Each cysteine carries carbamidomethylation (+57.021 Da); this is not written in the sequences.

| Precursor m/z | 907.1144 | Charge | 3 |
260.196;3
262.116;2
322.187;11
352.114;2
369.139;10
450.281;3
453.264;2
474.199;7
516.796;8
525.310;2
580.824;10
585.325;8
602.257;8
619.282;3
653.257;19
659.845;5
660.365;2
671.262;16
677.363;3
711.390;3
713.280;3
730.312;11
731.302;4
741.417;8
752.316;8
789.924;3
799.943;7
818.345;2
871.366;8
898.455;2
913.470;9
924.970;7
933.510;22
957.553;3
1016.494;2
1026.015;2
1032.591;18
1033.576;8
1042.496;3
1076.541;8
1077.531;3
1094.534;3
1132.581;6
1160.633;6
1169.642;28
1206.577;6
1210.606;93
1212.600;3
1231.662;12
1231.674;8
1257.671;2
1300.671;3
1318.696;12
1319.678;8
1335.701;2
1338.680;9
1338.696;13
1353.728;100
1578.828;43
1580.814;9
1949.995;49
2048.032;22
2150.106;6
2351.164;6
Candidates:
#1 (-17.03)-QQESNTVTSFYLKPAEGDTTGPLPR 90%
Modified residues: cyclisation to pyroglutamate on the N-terminus; Precursor mass error: +2.8 ppm; Explained intensity: 36%; Neutral mass: 2718.321 Da; Order not fixed by the main ion series: Q1-E3, S9-L12, P14-A15, G17-D18, T19-R25
Peak annotations: 1210.606 (y12), 1949.995 (y18), 653.257 (b6-H2O), 671.262 (b6), 1338.696 (y13), 369.139 (b3), 913.470 (y9), 752.316 (b7-H2O), 741.417 (y7), 871.366 (b8), 924.970 (y17(2+)), 2351.164 (y22), 2150.106 (y20), 1132.581 (y21(2+)), 1042.496 (y10), 352.114 (b3-NH3)

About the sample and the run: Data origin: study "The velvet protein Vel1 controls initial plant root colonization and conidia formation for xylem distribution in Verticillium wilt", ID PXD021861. Sampled organism(s): Verticillium dahliae JR2. Sample details: strain: JR2; material: mycelium; medium: potato dextrose medium; time: 72 h growth; extract: GFP-Trap affinity pull-down. The proteins had been digested by trypsin. Instrument: Q Exactive HF. Fragment peaks have been charge-reduced to 1+ wherever their charge could be determined.